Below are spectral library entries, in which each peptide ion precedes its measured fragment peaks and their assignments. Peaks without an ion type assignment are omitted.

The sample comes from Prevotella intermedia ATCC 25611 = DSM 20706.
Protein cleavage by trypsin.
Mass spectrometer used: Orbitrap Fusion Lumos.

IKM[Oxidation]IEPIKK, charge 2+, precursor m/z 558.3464
```text
    84.045=3 imm E-H2O
    84.081=15 imm K-NH3
    86.097=20 imm L/I
    102.055=3 imm E
    129.103=100 y1-H2O
    130.087=12 y1-NH3
    147.114=22 y1
    242.188=14 b2
    275.210=8 y2
    325.227=3 b3-CH4SO
    339.242=7 int(PIK)
    389.224=5 b3
    437.761=3 y7(2+)
    469.809=7 y8-CH4SO(2+)
    485.349=15 y4
    501.809=19 y8(2+)
    526.352=10 prec-CH4SO(2+)
    614.393=3 y5
    631.354=3 b5
    727.478=11 y6
    728.406=4 b6
    810.516=20 y7-CH4SO
    841.493=3 b7
    874.514=28 y7
    969.588=3 b8
```
Confidence: 99%

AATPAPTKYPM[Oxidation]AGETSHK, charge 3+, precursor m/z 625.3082
```text
    110.071=6 imm H
    115.086=11 a2
    129.102=19 y1-H2O
    141.102=33 int(PA-CO)
    143.081=27 b2
    147.113=7 y1
    169.097=36 int(PA)
    171.113=10 int(TP-CO)
    173.092=6 int(AT)
    181.097=9 int(TP-H2O)
    199.107=30 int(TP)
    230.150=6 int(TK)
    244.129=22 b3
    252.134=14 int(ATP-H2O)
    270.145=9 int(ATP)
    284.172=8 y2
    323.171=5 b4-H2O
    327.203=26 int(PTK)
    371.203=6 y3
    394.208=6 b5-H2O
    472.254=16 y4
    487.224=16 y9(2+)
    490.266=29 int(PTKY)
    495.293=5 int(PAPTK)
    544.267=11 y15(3+)
    544.602=17 y15(3+) 13C
    577.950=5 y16(3+)
    632.803=12 y11(2+)
    658.315=9 y6
    683.326=7 y12(2+)
    683.828=8 y12(2+) 13C
    699.854=21 y13-CH4SO(2+)
    722.847=14 y13-H2O(2+)
    723.349=18 y13-H2O(2+) 13C
    729.351=15 y7
    731.852=94 y13(2+)
    732.354=100 y13(2+) 13C
    735.370=7 y14-CH4SO(2+)
    735.872=8 y14-CH4SO(2+) 13C
    767.371=25 y14(2+)
    767.873=28 y14(2+) 13C
    783.898=9 y15-CH4SO(2+)
    784.400=11 y15-CH4SO(2+) 13C
    806.893=4 y15-H2O(2+)
    815.897=20 y15(2+)
    816.399=31 y15(2+) 13C
    909.441=27 y9-CH4SO
    955.429=7 y9-H2O
    973.438=57 y9
    1072.503=11 y10-CH4SO
    1136.500=20 y10
```
Confidence: 99%

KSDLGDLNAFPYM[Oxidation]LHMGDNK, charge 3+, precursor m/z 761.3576
```text
    110.071=9 imm H
    120.080=100 imm F
    129.102=41 y1-H2O
    130.086=8 y1-NH3
    147.112=18 y1
    261.156=33 y2
    433.206=14 y4
    457.734=23 b9(2+)
    564.245=20 y5
    611.273=37 y10(2+)
    616.294=36 b6
    701.303=28 y6
    729.380=30 b7
    814.386=18 y7
    843.420=44 b8
    897.420=31 y8-CH4SO
    914.458=75 b9
    1060.494=16 y9-CH4SO
    1061.527=28 b10
    1157.541=63 y10-CH4SO
    1221.540=69 y10
```
Confidence: 99%